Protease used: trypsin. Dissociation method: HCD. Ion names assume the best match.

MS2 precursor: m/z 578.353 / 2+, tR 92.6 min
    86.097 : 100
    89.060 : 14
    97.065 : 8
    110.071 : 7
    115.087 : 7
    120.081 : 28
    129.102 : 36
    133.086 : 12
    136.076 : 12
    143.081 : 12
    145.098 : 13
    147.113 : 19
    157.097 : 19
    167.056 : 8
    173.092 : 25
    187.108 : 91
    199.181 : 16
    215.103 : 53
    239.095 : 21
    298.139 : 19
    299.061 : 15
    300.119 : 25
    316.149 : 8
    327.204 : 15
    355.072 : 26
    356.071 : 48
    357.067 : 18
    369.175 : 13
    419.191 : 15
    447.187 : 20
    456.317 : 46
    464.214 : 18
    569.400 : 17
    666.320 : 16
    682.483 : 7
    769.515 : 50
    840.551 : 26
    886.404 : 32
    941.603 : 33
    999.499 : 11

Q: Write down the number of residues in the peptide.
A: 11 residues.

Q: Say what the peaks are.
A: 86.097 immonium L/I, 129.102 y1-H2O, 145.098 int TA-CO, 147.113 y1, 173.092 int TA, 187.108 a2, 215.103 b2, 298.139 b3-H2O, 316.149 b3, 369.175 b4-H2O, 456.317 y4, 569.400 y5, 682.483 y6, 769.515 y7, 840.551 y8, 941.603 y9

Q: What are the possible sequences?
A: DVTASLLPVLK, 0.99

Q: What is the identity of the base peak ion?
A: Peak m/z 86.097 -> immonium L/I: the immonium ion of leucine or isoleucine.

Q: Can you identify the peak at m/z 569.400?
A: m/z 569.400 corresponds to y5, i.e. the last 5 residues (LPVLK), charge 1+.

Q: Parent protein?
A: Protein FAM90A27P (FAM90A27P, A6NNH2), residues 202 to 212.